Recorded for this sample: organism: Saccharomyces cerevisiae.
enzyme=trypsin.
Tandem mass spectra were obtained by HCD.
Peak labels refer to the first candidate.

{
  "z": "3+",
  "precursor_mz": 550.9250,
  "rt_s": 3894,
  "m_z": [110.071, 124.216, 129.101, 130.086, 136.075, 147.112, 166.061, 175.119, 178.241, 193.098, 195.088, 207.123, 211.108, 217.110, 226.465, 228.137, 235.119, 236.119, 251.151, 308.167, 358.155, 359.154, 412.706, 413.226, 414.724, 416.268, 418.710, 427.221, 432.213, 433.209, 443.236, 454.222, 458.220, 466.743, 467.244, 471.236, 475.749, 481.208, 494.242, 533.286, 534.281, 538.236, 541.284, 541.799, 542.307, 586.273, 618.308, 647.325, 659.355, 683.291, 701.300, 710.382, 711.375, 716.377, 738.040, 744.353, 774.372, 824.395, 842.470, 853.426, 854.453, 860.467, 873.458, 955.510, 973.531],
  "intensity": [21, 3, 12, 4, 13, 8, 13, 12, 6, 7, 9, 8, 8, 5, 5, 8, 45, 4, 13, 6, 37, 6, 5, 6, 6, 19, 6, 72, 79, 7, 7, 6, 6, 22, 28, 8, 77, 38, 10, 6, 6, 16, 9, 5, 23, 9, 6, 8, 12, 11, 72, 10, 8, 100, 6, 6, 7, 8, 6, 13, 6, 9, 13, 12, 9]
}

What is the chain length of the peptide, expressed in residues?
It contains 14 residues.

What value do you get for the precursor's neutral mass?
From (m/z − 1.00728) × 3 we get 1649.753 Da.

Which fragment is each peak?
y1 +R = 175.12; y3 +IQ = 416.27; y5 +QD = 659.36; y6 +G = 716.38; y7 +H = 853.43; y7²⁺ = 427.22; y8²⁺ +P = 475.75; y11²⁺ +LDD = 647.33; y13²⁺ +GH = 744.35; b3 +YGH = 358.16; b4 +L = 471.24; b4²⁺ = 236.12; b5 +D = 586.27; b6 +D = 701.30; y7-NH3²⁺ = 418.71; y8-H2O²⁺ = 466.74; y8-NH3²⁺ = 467.24; b6-H2O = 683.29; a2 = 193.10; internal GH = 195.09; internal PH = 235.12; internal HL = 251.15; internal HLDD = 481.21; imm H = 110.07; imm Y = 136.08

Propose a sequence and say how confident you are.
YGHLDDPHGQDIQR 0.99

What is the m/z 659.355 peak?
The ion at m/z 659.355 is y5, corresponding to the last 5 residues (QDIQR), charge 1+.

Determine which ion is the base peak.
Ion y6 is the peak at m/z 716.377: the last 6 residues (GQDIQR), charge 1+.